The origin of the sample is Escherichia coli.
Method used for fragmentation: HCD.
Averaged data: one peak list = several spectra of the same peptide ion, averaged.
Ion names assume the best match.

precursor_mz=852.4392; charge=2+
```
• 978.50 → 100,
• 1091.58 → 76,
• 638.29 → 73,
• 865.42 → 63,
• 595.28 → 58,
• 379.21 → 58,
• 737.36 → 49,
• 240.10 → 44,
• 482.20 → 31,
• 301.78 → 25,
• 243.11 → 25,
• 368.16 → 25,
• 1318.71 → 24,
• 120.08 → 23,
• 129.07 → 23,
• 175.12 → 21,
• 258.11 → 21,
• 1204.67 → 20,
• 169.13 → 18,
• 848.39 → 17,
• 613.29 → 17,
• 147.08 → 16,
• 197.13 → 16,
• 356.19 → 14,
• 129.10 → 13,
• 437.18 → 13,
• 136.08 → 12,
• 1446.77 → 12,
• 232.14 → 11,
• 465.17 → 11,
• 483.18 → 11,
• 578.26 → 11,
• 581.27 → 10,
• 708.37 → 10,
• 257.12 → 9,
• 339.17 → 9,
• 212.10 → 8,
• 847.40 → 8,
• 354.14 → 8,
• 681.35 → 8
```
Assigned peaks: {"175.12": "y1 +R", "232.14": "y2 +G", "379.21": "y3 +F", "581.27": "y5 +SD", "638.29": "y6 +G", "737.36": "y7 +V", "865.42": "y8 +Q", "978.50": "y9 +L", "1091.58": "y10 +L", "1204.67": "y11 +L", "1318.71": "y12 +N", "1446.77": "y13 +Q", "258.11": "b2 +EQ", "613.29": "b5 +QNL", "847.40": "y8-H2O", "848.39": "y8-NH3", "240.10": "b2-H2O", "368.16": "b3-H2O", "482.20": "b4-H2O", "483.18": "b4-NH3", "595.28": "b5-H2O", "708.37": "b6-H2O", "243.11": "int QN", "257.12": "int QQ", "356.19": "int QNL", "120.08": "imm F"}
Peptide candidates:
- EQQNLLLQVGSDFGR	99%
Mods: none
Elemental formula: C73H118N22O25
Explained intensity: 81%
Residues the ladder does not order: E1-Q2, S11-D12